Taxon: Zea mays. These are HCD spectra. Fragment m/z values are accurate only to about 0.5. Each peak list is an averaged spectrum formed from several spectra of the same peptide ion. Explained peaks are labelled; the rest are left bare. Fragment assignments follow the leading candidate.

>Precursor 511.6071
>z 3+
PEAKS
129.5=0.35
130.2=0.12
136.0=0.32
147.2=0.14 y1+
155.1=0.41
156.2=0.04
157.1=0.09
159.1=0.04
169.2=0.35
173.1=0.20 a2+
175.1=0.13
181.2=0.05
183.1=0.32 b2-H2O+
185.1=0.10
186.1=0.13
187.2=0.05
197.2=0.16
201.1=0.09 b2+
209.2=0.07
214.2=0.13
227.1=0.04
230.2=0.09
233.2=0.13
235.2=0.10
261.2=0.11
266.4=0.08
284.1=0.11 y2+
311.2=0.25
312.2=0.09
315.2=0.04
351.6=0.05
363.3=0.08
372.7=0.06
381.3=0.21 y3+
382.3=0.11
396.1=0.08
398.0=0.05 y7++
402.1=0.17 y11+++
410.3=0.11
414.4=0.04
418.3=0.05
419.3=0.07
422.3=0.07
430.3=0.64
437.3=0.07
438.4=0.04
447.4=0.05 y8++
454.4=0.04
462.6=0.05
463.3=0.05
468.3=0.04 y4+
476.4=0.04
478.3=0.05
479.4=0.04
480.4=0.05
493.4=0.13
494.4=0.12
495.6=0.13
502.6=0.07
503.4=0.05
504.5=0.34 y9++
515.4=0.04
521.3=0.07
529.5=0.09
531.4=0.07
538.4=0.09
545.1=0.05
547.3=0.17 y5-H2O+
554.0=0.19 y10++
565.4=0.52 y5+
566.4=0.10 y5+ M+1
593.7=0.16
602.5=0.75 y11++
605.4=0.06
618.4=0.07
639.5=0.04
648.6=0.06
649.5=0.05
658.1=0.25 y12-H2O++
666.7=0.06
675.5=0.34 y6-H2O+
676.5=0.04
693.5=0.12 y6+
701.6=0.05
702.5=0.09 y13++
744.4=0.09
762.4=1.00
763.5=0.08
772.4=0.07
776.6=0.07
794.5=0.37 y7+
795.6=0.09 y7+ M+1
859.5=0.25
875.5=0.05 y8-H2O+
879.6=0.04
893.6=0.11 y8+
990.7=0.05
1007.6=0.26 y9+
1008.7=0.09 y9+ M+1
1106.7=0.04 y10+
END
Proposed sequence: EAEPVNVTKPSPHK
Assignment confidence: 99%
Modified residues: none; Calculated mass: 1531.7995 Da; Intensity explained: 39%